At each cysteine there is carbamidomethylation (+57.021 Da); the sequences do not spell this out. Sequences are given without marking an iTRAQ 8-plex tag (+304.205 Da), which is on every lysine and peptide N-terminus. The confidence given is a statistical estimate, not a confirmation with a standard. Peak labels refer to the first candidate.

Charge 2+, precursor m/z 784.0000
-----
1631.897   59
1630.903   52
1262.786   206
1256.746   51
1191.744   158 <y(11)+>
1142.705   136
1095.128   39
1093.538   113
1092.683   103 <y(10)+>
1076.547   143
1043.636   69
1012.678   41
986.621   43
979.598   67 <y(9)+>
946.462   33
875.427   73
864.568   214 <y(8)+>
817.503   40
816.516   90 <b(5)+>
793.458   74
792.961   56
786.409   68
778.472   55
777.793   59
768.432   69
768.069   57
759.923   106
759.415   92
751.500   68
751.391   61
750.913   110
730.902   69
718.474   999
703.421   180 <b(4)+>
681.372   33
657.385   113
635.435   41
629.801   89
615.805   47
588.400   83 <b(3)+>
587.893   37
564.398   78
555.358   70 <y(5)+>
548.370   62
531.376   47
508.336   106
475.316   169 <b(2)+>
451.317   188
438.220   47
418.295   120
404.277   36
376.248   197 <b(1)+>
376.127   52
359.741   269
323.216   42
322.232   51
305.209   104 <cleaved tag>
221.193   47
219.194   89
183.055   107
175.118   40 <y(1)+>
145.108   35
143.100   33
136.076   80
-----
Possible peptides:
1) AVLDLPVPVLAR (99%)
Modified residues: only the fixed ones
Monoisotopic mass: 1565.9812 Da
Bonds covered: 7 of 11
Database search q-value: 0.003
Protein match: Eukaryotic translation initiation factor 3 subunit K (PHATRDRAFT_33885, B7FU51)
Location: 170-181
Organism: Phaeodactylum tricornutum

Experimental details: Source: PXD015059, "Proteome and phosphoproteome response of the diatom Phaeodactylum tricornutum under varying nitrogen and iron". Derived from Phaeodactylum tricornutum. Conditions of this sample: material: cells. Proteolysis was carried out with trypsin. The instrument in this experiment was LTQ Orbitrap Velos.